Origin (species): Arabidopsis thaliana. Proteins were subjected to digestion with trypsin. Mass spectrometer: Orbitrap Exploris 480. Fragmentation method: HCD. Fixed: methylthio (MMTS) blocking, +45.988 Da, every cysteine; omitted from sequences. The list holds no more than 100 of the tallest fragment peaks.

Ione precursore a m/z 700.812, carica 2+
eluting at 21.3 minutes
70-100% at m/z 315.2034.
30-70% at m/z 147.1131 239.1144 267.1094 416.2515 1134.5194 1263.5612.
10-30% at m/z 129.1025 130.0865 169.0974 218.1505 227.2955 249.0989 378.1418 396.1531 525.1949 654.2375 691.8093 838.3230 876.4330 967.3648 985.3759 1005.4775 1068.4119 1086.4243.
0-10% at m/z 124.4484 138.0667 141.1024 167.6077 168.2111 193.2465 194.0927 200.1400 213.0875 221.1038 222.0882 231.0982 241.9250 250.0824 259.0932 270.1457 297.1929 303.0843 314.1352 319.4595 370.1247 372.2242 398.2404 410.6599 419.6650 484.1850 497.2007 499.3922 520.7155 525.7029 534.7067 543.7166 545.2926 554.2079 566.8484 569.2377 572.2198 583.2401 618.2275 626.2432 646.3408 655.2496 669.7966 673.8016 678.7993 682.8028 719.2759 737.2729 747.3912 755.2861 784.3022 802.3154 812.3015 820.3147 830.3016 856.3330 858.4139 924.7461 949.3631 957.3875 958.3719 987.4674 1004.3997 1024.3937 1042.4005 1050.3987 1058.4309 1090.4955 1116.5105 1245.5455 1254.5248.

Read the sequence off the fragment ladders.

The precursor's neutral mass is 1399.609 Da, given m/z 700.812 and charge 2+.

y series, C-terminal residue first, counted from water plus a proton (19.018):
y1 147.1131: +128.0953 = K
y2 218.1505: +71.0374 = A
y3 315.2034: +97.0529 = P
y4 416.2515: +101.0481 = T
y5 545.2926: +129.0411 = E
y6 646.3408: +101.0482 = T
y7 747.3912: +101.0504 = T
y8 876.4330: +129.0418 = E
y9 1005.4775: +129.0445 = E
y10 1134.5194: +129.0419 = E
y11 1263.5612: +129.0418 = E
Intact peptide (MH+) less the final y ion: 137.06 = H

b series, read from the N-terminus, beginning at a proton (1.007):
b2 267.1094: +266.1021 = possibly E + H (order not shown)
b3 396.1531: +129.0437 = E
b4 525.1949: +129.0418 = E
b5 654.2375: +129.0426 = E
b6 755.2861: +101.0486 = T
b7 856.3330: +101.0469 = T
b8 985.3759: +129.0429 = E
b9 1086.4243: +101.0484 = T
b11 1254.5248: +168.1005 = possibly A + P (order not shown)
Subtract the last b ion from the whole peptide (MH+, less water): 128.08 = K

The peptide comes out as HEEEETTETPAK, calculated mass 1399.610 Da.

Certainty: firm, 99%
Fragment matches: y_1-H2O = 129.10, y_1-NH3 = 130.09, int PA-CO = 141.10, y_1 = 147.11, int PA = 169.10, y_2-H2O = 200.14, int ET-H2O = 213.09, y_2 = 218.15, int ET = 231.10, a_2 = 239.11, b_2-H2O = 249.10, int EE = 259.09, b_2 = 267.11, int TPA = 270.15, y_3-H2O = 297.19, y_3 = 315.20, b_3 = 396.15, y_4-H2O = 398.24, y_4 = 416.25, b_7-H2O^2+ = 419.67, b_8-H2O^2+ = 484.19, a_4 = 497.20, b_4 = 525.19, b_9-H2O^2+ = 534.71, b_9^2+ = 543.72, y_5 = 545.29, b_10-H2O^2+ = 583.24, a_5 = 626.24, y_6 = 646.34, b_5 = 654.24, parent-H2O^2+ = 691.81, b_6-H2O = 737.27, y_7 = 747.39, b_6 = 755.29, b_7-H2O = 838.32, b_7 = 856.33, y_8 = 876.43, a_8 = 957.39, b_8-H2O = 967.36, b_8 = 985.38, y_9-H2O = 987.47, y_9 = 1005.48, a_9 = 1058.43, b_9-H2O = 1068.41, b_9 = 1086.42, y_10-H2O = 1116.51, y_10 = 1134.52, y_11-H2O = 1245.55, b_11 = 1254.52, y_11 = 1263.56